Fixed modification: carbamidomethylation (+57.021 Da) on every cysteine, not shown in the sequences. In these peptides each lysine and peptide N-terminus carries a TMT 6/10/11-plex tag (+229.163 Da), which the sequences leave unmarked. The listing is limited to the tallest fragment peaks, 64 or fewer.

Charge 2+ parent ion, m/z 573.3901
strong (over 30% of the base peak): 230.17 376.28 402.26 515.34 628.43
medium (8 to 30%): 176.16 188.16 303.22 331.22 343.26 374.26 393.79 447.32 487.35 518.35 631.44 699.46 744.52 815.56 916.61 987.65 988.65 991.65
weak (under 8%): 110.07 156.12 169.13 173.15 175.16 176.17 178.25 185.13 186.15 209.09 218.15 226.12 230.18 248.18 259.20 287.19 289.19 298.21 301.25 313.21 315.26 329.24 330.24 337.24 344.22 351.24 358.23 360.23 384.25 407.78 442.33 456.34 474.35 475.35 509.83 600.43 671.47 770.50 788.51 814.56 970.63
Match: TALLAAK, very high
PTMs: only the fixed ones | Monoisotopic mass: 1144.7585 Da | Mass error: +6.2 ppm | Share of listed intensity explained: 68% | Source protein: Agmatinase (Dhaf_0178, B8FZG3) | Taxon: Desulfitobacterium hafniense | Precursor neutral mass: 1144.766 Da
Fragment assignments: y_1 (376.28) | y_2 (447.32) | y_3 (518.35) | y_4 (631.44) | y_5 (744.52) | y_6 (815.56) | b_1 (331.22) | b_2 (402.26) | b_3 (515.34) | b_4 (628.43) | b_5 (699.46) | b_6 (770.50) | b_2-18 (384.25) | a_1 (303.22) | a_2 (374.26) | a_3 (487.35) | a_4 (600.43) | a_5 (671.47) | int. AL (185.13) | int. ALL (298.21) | whole tag (230.17)

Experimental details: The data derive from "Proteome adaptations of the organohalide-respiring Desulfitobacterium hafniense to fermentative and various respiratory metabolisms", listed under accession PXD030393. The sample analysed here came from Desulfitobacterium hafniense DCB-2. Experimental condition: strain: DCB-2; material: cells; extract: OFF-Gel peptide fraction; fraction: 12. The digesting enzyme was trypsin. Instrument: Orbitrap Fusion Lumos, HCD.